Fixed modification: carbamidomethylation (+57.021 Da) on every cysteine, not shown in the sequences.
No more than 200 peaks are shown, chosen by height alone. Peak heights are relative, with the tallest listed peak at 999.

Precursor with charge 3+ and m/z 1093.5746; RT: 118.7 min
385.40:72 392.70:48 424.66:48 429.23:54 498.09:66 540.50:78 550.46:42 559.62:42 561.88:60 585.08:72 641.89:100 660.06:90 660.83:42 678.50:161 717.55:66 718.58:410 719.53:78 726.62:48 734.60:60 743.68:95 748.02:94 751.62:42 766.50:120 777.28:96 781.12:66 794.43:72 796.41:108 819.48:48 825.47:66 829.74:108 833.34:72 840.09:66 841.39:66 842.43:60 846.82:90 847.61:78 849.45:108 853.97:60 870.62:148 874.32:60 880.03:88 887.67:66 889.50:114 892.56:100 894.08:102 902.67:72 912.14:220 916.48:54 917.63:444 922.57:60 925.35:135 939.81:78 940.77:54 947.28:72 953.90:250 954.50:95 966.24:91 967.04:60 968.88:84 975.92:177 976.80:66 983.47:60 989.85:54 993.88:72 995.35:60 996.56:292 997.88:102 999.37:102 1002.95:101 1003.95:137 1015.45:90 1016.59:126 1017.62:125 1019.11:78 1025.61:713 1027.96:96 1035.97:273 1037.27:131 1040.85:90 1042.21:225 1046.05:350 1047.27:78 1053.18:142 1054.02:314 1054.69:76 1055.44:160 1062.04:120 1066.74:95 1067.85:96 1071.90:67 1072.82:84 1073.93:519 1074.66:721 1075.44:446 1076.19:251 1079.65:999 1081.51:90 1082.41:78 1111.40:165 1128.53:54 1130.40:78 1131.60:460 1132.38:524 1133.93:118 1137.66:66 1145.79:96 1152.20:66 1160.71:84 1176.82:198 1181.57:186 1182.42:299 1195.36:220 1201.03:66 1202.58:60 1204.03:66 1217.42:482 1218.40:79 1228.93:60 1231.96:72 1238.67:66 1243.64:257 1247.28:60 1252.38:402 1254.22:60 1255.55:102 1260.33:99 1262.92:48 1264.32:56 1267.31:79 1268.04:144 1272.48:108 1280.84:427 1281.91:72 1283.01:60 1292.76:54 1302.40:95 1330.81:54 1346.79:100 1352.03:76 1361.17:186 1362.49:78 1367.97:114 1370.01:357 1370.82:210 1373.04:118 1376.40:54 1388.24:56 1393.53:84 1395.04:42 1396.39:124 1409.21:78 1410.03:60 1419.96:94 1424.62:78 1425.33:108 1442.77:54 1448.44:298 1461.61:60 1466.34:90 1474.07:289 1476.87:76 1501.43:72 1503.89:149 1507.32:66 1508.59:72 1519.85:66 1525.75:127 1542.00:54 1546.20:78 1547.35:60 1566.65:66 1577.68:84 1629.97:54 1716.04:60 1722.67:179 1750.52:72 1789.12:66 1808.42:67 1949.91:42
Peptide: (+43.01)-IDLGVHVDGFIANVAHTFVVDVAQGTQVTGR, probability 60%
Observed mass: 3277.702 Da
Interpreted peaks:
| m/z | ion |
|---|---|
| 385.40 | b3 |
| 678.50 | b6 |
| 718.58 | y7 |
| 719.53 | y7 iso1 |
| 846.82 | y8 |
| 892.56 | b8 |
| 917.63 | y9 |
| 975.92 | b18 2+ |
| 1016.59 | y10 |
| 1074.66 | b20 2+ |
| 1131.60 | y11 |
| 1132.38 | b21 2+ |
| 1217.42 | b23 2+ |
| 1272.48 | b24-H2O 2+ |
| 1280.84 | b12 |
| 1281.91 | b12 iso1 |
| 1370.01 | y26 2+ |
| 1474.07 | b28 2+ |

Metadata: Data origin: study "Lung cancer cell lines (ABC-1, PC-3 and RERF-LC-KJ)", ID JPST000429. The sample under study is from Homo sapiens. Sample conditions: strain: PC-3; material: cells; health: lung adenocarcinoma. The digesting enzyme was trypsin. The instrument in this experiment was LTQ Orbitrap; ions were fragmented by CID. Fragment tolerance: 0.5 m/z.